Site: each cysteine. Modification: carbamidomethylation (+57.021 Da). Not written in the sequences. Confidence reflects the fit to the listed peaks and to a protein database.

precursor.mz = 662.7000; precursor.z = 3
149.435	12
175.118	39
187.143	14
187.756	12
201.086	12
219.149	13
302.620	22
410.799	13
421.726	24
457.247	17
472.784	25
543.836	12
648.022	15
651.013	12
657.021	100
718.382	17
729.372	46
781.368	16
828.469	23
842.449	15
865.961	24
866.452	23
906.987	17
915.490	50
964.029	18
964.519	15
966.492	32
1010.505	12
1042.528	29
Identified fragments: y1 at 175.118 | int(AE) at 201.086 | b9(2+) at 421.726 | b5 at 457.247 | y8(2+) at 472.784 | precursor-17(3+) at 657.021 | b8 at 729.372 | y7-17 at 828.469 | b9 at 842.449 | y17(2+) at 865.961 | y18-17(2+) at 906.987 | y18(2+) at 915.490 | b11 at 1042.528
Suggested sequence: RVSGGNSALAEVVNSLTRR
Match confidence: highly likely
PTMs: none
Elemental formula: C81H144N30O28
Theoretical neutral mass: 1985.0766 Da
Bonds covered: 7 of 18
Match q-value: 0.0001
Protein: Nephrocystin 3-like N-terminal domain-containing protein (ASPBRDRAFT_211648, A0A1L9U3L0)
Location: 53-71
Precursor neutral mass: 1985.078 Da

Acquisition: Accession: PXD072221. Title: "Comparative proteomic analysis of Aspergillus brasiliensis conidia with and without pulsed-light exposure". The material is from Aspergillus brasiliensis CBS 101740. Experimental condition: strain: CBS 101740; material: conidia; treatment: pulsed light; dose: 1.24 J/cm2. The peptides result from digestion with trypsin. MS/MS acquired on Q Exactive HF.